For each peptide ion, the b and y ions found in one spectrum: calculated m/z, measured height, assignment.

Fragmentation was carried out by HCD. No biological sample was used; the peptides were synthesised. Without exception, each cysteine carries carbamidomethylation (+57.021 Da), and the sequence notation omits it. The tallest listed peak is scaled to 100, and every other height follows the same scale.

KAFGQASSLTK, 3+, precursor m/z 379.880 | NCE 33
147.113 ; intensité 78.3 "y1"
200.139 ; intensité 19.0 "b2"
248.160 ; intensité 100.0 "y2"
302.166 ; intensité 7.2 "b6(2+)"
347.208 ; intensité 28.6 "b3"
361.245 ; intensité 25.3 "y3"
389.198 ; intensité 8.4 "b8(2+)"
404.229 ; intensité 42.1 "b4"
448.277 ; intensité 53.0 "y4"
532.288 ; intensité 26.7 "b5"
535.309 ; intensité 69.8 "y5"
603.325 ; intensité 7.1 "b6"
606.346 ; intensité 34.8 "y6"

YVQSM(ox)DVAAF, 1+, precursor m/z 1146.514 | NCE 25
391.198 ; intensité 27.4 "b3"
478.230 ; intensité 18.5 "b4"
625.265 ; intensité 23.4 "b5"
740.292 ; intensité 68.2 "b6"
756.323 ; intensité 21.0 "y7"
839.360 ; intensité 81.8 "b7"
884.382 ; intensité 30.9 "y8"
910.398 ; intensité 100.0 "b8"
981.435 ; intensité 93.3 "b9"

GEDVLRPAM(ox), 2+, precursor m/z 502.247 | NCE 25
166.053 ; intensité 11.3 "y1"
187.071 ; intensité 37.9 "b2"
237.090 ; intensité 3.0 "y2"
302.098 ; intensité 53.7 "b3"
334.143 ; intensité 35.0 "y3"
401.167 ; intensité 14.8 "b4"
409.215 ; intensité 1.5 "y7(2+)"
490.244 ; intensité 42.6 "y4"
514.251 ; intensité 5.5 "b5"
603.328 ; intensité 100.0 "y5"
670.352 ; intensité 33.3 "b6"
702.397 ; intensité 27.8 "y6"
817.424 ; intensité 78.5 "y7"
838.442 ; intensité 7.6 "b8"

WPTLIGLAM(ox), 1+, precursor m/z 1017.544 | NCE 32
166.053 ; intensité 29.4 "y1"
237.090 ; intensité 83.0 "y2"
284.139 ; intensité 26.2 "b2"
350.174 ; intensité 16.5 "y3"
385.187 ; intensité 84.8 "b3"
407.196 ; intensité 52.5 "y4"
498.271 ; intensité 100.0 "b4"
520.280 ; intensité 56.4 "y5"
611.355 ; intensité 72.9 "b5"
633.364 ; intensité 17.6 "y6"
668.377 ; intensité 47.3 "b6"
781.461 ; intensité 47.8 "b7"
831.464 ; intensité 23.7 "y8"
852.498 ; intensité 47.8 "b8"

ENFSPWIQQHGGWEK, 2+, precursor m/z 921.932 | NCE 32
147.113 ; intensité 13.5 "y1"
244.093 ; intensité 91.1 "b2"
276.155 ; intensité 11.8 "y2"
391.161 ; intensité 37.3 "b3"
462.235 ; intensité 7.7 "y3"
478.193 ; intensité 10.3 "b4"
519.256 ; intensité 12.8 "y4"
541.773 ; intensité 2.5 "y9(2+)"
575.246 ; intensité 4.4 "b5"
576.278 ; intensité 44.4 "y5"
634.812 ; intensité 12.9 "y10(2+)"
683.339 ; intensité 83.1 "y11(2+)"
713.337 ; intensité 56.6 "y6"
726.855 ; intensité 22.2 "y12(2+)"
761.325 ; intensité 3.2 "b6"
800.389 ; intensité 6.8 "y13(2+)"
841.395 ; intensité 21.1 "y7"
874.409 ; intensité 4.4 "b7"
969.454 ; intensité 43.5 "y8"
1082.538 ; intensité 49.1 "y9"
1267.585 ; intensité 2.0 "b10"
1268.617 ; intensité 21.2 "y10"
1324.607 ; intensité 1.6 "b11"
1365.670 ; intensité 100.0 "y11"
1452.702 ; intensité 19.9 "y12"
1567.708 ; intensité 1.2 "b13"
1599.770 ; intensité 4.1 "y13"

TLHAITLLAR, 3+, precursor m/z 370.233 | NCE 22
175.119 ; intensité 8.0 "y1"
180.124 ; intensité 9.3 "y3(2+)"
215.139 ; intensité 4.7 "b2"
236.666 ; intensité 6.4 "y4(2+)"
246.156 ; intensité 41.2 "y2"
268.663 ; intensité 1.6 "b5(2+)"
287.190 ; intensité 3.0 "y5(2+)"
319.187 ; intensité 5.2 "b6(2+)"
352.198 ; intensité 6.5 "b3"
359.240 ; intensité 100.0 "y3"
375.729 ; intensité 1.5 "b7(2+)"
423.235 ; intensité 15.9 "b4"
447.780 ; intensité 3.7 "y8(2+)"
472.324 ; intensité 33.3 "y4"
504.322 ; intensité 1.9 "y9(2+)"
536.319 ; intensité 15.0 "b5"
573.372 ; intensité 14.2 "y5"
637.367 ; intensité 25.7 "b6"
686.456 ; intensité 0.7 "y6"
750.451 ; intensité 5.8 "b7"
757.493 ; intensité 1.1 "y7"

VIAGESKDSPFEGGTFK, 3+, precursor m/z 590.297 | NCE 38
147.113 ; intensité 48.9 "y1"
213.160 ; intensité 100.0 "b2"
255.140 ; intensité 1.2 "y5(2+)"
284.197 ; intensité 7.2 "b3"
294.181 ; intensité 59.0 "y2"
341.218 ; intensité 1.5 "b4"
343.198 ; intensité 1.4 "b7(2+)"
395.229 ; intensité 20.6 "y3"
441.721 ; intensité 4.9 "y8(2+)"
444.227 ; intensité 0.8 "b9(2+)"
452.250 ; intensité 18.7 "y4"
470.261 ; intensité 1.4 "b5"
509.272 ; intensité 67.7 "y5"
606.798 ; intensité 10.0 "y11(2+)"
638.314 ; intensité 31.9 "y6"
650.314 ; intensité 12.6 "y12(2+)"
714.836 ; intensité 1.4 "y13(2+)"
743.346 ; intensité 12.3 "y14(2+)"
778.865 ; intensité 23.3 "y15(2+)"
785.383 ; intensité 14.0 "y7"
800.415 ; intensité 1.1 "b8"
835.407 ; intensité 3.3 "y16(2+)"
882.436 ; intensité 56.1 "y8"
887.447 ; intensité 1.3 "b9"
969.468 ; intensité 37.7 "y9"
1084.495 ; intensité 48.2 "y10"
1212.589 ; intensité 9.5 "y11"
1299.622 ; intensité 8.4 "y12"

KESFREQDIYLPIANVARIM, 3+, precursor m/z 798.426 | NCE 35
150.058 ; intensité 1.9 "y1"
258.145 ; intensité 2.4 "b2"
263.142 ; intensité 1.4 "y2"
389.198 ; intensité 0.5 "b6(2+)"
419.243 ; intensité 3.3 "y3"
453.227 ; intensité 1.7 "b7(2+)"
490.281 ; intensité 13.0 "y4"
492.787 ; intensité 24.8 "y9(2+)"
510.741 ; intensité 52.6 "b8(2+)"
567.283 ; intensité 39.8 "b9(2+)"
589.349 ; intensité 7.4 "y5"
648.346 ; intensité 1.7 "b5"
648.815 ; intensité 35.6 "b10(2+)"
703.392 ; intensité 21.7 "y6"
705.357 ; intensité 16.1 "b11(2+)"
753.883 ; intensité 4.9 "b12(2+)"
774.429 ; intensité 50.8 "y7"
777.389 ; intensité 1.4 "b6"
810.425 ; intensité 1.0 "b13(2+)"
887.513 ; intensité 16.3 "y8"
905.448 ; intensité 1.3 "b7"
984.566 ; intensité 100.0 "y9"
1020.474 ; intensité 14.5 "b8"
1068.567 ; intensité 3.2 "y18(2+)"
1097.650 ; intensité 7.1 "y10"
1133.559 ; intensité 12.0 "b9"
1260.713 ; intensité 3.3 "y11"
1296.622 ; intensité 9.1 "b10"
1409.706 ; intensité 6.7 "b11"

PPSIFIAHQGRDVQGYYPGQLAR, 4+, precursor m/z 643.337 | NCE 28
175.119 ; intensité 3.4 "y1"
195.113 ; intensité 1.1 "b2"
246.156 ; intensité 2.4 "y2"
321.190 ; intensité 60.7 "y6(2+)"
359.240 ; intensité 3.8 "y3"
402.722 ; intensité 10.9 "y7(2+)"
432.242 ; intensité 3.4 "b8(2+)"
440.567 ; intensité 1.5 "b12(3+)"
487.299 ; intensité 4.6 "y4"
496.272 ; intensité 2.3 "b9(2+)"
516.276 ; intensité 7.5 "b14(3+)"
535.283 ; intensité 21.6 "b15(3+)"
542.297 ; intensité 3.9 "b5"
544.320 ; intensité 14.7 "y5"
589.637 ; intensité 23.5 "b16(3+)"
615.643 ; intensité 4.6 "y16(3+)"
639.322 ; intensité 15.5 "y17(3+)"
641.373 ; intensité 100.0 "y6"
643.992 ; intensité 28.7 "b17(3+)"
655.381 ; intensité 2.1 "b6"
660.346 ; intensité 2.6 "b12(2+)"
709.881 ; intensité 2.7 "b13(2+)"
726.419 ; intensité 4.7 "b7"
773.910 ; intensité 4.4 "b14(2+)"
790.402 ; intensité 7.0 "y14(2+)"
802.421 ; intensité 29.3 "b15(2+)"
804.436 ; intensité 11.5 "y7"
825.096 ; intensité 18.1 "y22(3+)"
854.432 ; intensité 8.6 "y15(2+)"
883.952 ; intensité 45.3 "b16(2+)"
922.961 ; intensité 3.5 "y16(2+)"
958.480 ; intensité 2.1 "y17(2+)"
965.484 ; intensité 22.3 "b17(2+)"

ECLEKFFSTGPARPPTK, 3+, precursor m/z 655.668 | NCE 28
147.113 ; intensité 26.2 "y1"
248.160 ; intensité 3.8 "y2"
290.081 ; intensité 43.8 "b2"
345.213 ; intensité 2.6 "y3"
383.732 ; intensité 85.3 "y7(2+)"
403.165 ; intensité 10.3 "b3"
412.243 ; intensité 73.7 "y8(2+)"
442.266 ; intensité 28.7 "y4"
462.767 ; intensité 37.4 "y9(2+)"
506.283 ; intensité 23.6 "y10(2+)"
532.207 ; intensité 8.6 "b4"
571.763 ; intensité 2.8 "b9(2+)"
579.817 ; intensité 13.0 "y11(2+)"
598.367 ; intensité 8.4 "y5"
653.351 ; intensité 29.7 "y12(2+)"
669.404 ; intensité 13.5 "y6"
717.399 ; intensité 39.0 "y13(2+)"
762.369 ; intensité 14.8 "b13(2+)"
766.457 ; intensité 100.0 "y7"
781.920 ; intensité 44.9 "y14(2+)"
807.371 ; intensité 13.4 "b6"
823.478 ; intensité 70.4 "y8"
838.462 ; intensité 63.9 "y15(2+)"
909.946 ; intensité 22.9 "b16(2+)"
918.477 ; intensité 9.7 "y16(2+)"
924.526 ; intensité 24.4 "y9"
954.439 ; intensité 8.2 "b7"
1011.558 ; intensité 16.7 "y10"
1041.471 ; intensité 7.4 "b8"
1142.519 ; intensité 3.7 "b9"
1158.627 ; intensité 3.9 "y11"
1199.540 ; intensité 3.4 "b10"

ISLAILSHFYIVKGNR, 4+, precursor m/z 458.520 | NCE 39
175.119 ; intensité 62.1 "y1"
201.123 ; intensité 79.6 "b2"
287.177 ; intensité 12.0 "y5(2+)"
346.183 ; intensité 42.2 "y3"
474.278 ; intensité 45.7 "y4"
567.314 ; intensité 34.5 "y9(2+)"
573.347 ; intensité 46.7 "y5"
610.830 ; intensité 24.6 "y10(2+)"
667.372 ; intensité 14.7 "y11(2+)"
686.431 ; intensité 37.0 "y6"
849.494 ; intensité 100.0 "y7"
996.562 ; intensité 93.1 "y8"
1133.621 ; intensité 17.0 "y9"
1220.653 ; intensité 19.3 "y10"

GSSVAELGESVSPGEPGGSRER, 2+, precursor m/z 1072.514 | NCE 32
175.119 ; intensité 37.6 "y1"
304.162 ; intensité 12.3 "y2"
531.241 ; intensité 16.8 "b6"
657.823 ; intensité 40.2 "y13(2+)"
750.856 ; intensité 14.8 "y15(2+)"
758.390 ; intensité 100.0 "y7"
807.398 ; intensité 71.2 "y16(2+)"
871.919 ; intensité 17.8 "y17(2+)"
956.972 ; intensité 14.6 "y19(2+)"
1000.488 ; intensité 20.3 "y20(2+)"
1041.507 ; intensité 34.9 "y10"
1128.539 ; intensité 24.9 "y11"
1386.638 ; intensité 14.9 "b15"
1483.691 ; intensité 28.6 "b16"
1500.704 ; intensité 18.5 "y15"
1969.910 ; intensité 25.8 "b21"